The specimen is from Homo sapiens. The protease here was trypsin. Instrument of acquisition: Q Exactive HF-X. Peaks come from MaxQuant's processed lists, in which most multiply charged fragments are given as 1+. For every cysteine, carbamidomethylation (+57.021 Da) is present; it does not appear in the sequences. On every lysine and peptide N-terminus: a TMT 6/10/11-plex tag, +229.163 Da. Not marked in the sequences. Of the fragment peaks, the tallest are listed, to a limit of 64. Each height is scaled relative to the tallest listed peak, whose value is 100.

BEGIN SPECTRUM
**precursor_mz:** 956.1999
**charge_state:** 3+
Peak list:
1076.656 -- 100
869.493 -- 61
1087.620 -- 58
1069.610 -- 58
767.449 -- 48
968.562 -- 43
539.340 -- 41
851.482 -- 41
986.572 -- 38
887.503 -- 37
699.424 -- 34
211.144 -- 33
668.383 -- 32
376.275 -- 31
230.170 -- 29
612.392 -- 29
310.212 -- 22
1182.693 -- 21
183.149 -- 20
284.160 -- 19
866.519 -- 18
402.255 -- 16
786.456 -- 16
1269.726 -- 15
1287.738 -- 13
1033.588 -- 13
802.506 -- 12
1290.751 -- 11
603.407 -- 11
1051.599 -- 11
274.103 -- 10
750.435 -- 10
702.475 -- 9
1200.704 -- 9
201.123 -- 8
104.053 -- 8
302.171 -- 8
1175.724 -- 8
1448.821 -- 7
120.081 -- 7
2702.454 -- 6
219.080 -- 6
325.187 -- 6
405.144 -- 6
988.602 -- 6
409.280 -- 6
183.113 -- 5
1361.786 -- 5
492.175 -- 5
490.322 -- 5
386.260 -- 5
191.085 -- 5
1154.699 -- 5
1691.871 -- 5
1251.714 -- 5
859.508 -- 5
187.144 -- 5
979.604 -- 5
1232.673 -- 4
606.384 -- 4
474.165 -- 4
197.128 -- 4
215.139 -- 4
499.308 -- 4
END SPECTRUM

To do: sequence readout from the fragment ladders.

With m/z 956.1999 and charge 3+, the precursor has a neutral mass of 2865.578 Da.

y series, read from the C-terminus, starting from water plus a proton (19.018):
y1 376.275: +357.257 = K(+229.16)
y2 539.340: +163.065 = Y
y3 668.383: +129.043 = E
y4 767.449: +99.066 = V
y5 866.519: +99.070 = V
y6 979.604: +113.085 = L/I
y7 1076.656: +97.052 = P
y8 1175.724: +99.068 = V
y9 1290.751: +115.027 = D
y10 1361.786: +71.035 = A
y11 1448.821: +87.035 = S
Last y ion to whole peptide (MH+): 1417.76 = a gap (residues unknown)

From a start of one proton (1.007), the b ions read from the N-terminal end:
b2 402.255: +401.248 = a gap that fits A + T, after taking off the terminal +229.16 (order open)
b3 499.308: +97.053 = P
b4 612.392: +113.084 = L/I
b5 699.424: +87.032 = S
b6 786.456: +87.032 = S
b7 887.503: +101.047 = T
b8 986.572: +99.069 = V
b9 1087.620: +101.048 = T
b10 1200.704: +113.084 = L/I
b11 1287.738: +87.034 = S
b? 1691.871: +404.133 = a gap (residues unknown)

Given the precursor mass, the b ion at 1287.738 and the y ion at 1448.821 break bonds that are 131.03 apart: M

Putting the steps together: <401.248>PLSSTVTLSMSADVPLVVEYK. This is not a full sequence. I and L are not distinguished.

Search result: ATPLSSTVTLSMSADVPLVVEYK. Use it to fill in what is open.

401.248: (+229.16)-AT, 401.248 by calculation
Calculated mass 2865.581 Da; observed 2865.578 Da.

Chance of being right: 99%
Assigned peaks:
| m/z | ion |
|---|---|
| 104.05 | immonium M |
| 183.11 | internal LS-H2O |
| 183.15 | internal PL-CO |
| 187.14 | internal TL-CO |
| 191.09 | internal SM-CO |
| 197.13 | internal VP |
| 201.12 | internal LS |
| 211.14 | internal PL |
| 215.14 | internal TL |
| 219.08 | internal SM |
| 230.17 | cleaved tag |
| 274.10 | internal SAD |
| 284.16 | internal TVT-H2O |
| 302.17 | internal TVT |
| 310.21 | internal VPL |
| 376.28 | y1 |
| 402.26 | b2 |
| 405.14 | internal MSAD |
| 409.28 | internal VPLV |
| 499.31 | b3 |
| 539.34 | y2 |
| 612.39 | b4 |
| 668.38 | y3 |
| 699.42 | b5 |
| 767.45 | y4 |
| 786.46 | b6 |
| 859.51 | a7 |
| 866.52 | y5 |
| 869.49 | b7-H2O |
| 887.50 | b7 |
| 968.56 | b8-H2O |
| 979.60 | y6 |
| 986.57 | b8 |
| 1069.61 | b9-H2O |
| 1076.66 | y7 |
| 1087.62 | b9 |
| 1175.72 | y8 |
| 1182.69 | b10-H2O |
| 1200.70 | b10 |
| 1269.73 | b11-H2O |
| 1287.74 | b11 |
| 1290.75 | y9 |
| 1361.79 | y10 |
| 1448.82 | y11 |
| 1691.87 | b15 |